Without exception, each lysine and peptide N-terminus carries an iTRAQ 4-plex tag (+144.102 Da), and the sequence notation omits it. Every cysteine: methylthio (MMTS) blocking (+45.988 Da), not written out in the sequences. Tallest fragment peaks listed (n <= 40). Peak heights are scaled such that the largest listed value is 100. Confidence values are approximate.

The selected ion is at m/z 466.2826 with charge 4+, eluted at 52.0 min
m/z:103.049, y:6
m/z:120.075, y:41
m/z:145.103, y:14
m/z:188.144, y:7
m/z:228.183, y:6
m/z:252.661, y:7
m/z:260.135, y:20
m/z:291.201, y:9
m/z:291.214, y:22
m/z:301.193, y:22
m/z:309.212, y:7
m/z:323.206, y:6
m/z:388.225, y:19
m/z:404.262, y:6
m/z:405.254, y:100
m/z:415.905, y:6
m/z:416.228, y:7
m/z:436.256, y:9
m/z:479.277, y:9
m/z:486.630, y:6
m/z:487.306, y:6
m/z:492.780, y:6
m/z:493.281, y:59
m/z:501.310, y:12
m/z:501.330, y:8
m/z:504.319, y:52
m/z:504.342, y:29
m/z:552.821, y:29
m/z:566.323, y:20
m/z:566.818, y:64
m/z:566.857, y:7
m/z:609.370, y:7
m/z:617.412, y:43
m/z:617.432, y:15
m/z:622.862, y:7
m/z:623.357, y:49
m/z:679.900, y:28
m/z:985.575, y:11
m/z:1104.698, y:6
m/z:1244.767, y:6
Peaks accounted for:
291.214,y1+
405.254,y2+
504.319,y3+
617.412,y4+
309.212,y4++
260.135,b1+
436.256,b5++
985.575,b6+
493.281,b6++
566.818,b7++
623.357,b8++
679.900,b9++
388.225,y2-NH3+
487.306,y3-NH3+
617.432,a3+
Proposed sequence: DLKPENFLLVNK [99%]
Theoretical neutral mass: 1861.1039 Da | Matched intensity: 63% | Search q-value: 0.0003 | Observed mass: 1861.101 Da | Residues whose order the peaks leave open: L2-E5

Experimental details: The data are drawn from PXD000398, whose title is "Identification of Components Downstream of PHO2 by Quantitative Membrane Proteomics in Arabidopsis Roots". The biological source of the sample is Arabidopsis thaliana. The study searched for proteins downstream of the ubiquitin-conjugating enzyme PHO2 in Arabidopsis roots. It used iTRAQ-labelled quantitative membrane proteomics, comparing wild type and the pho2 mutant under two phosphate growth conditions, with SCX-fractionated replicate sets. The sample: material: root; fraction: SCX fraction 48. Protease: trypsin. Data acquired on TripleTOF 5600.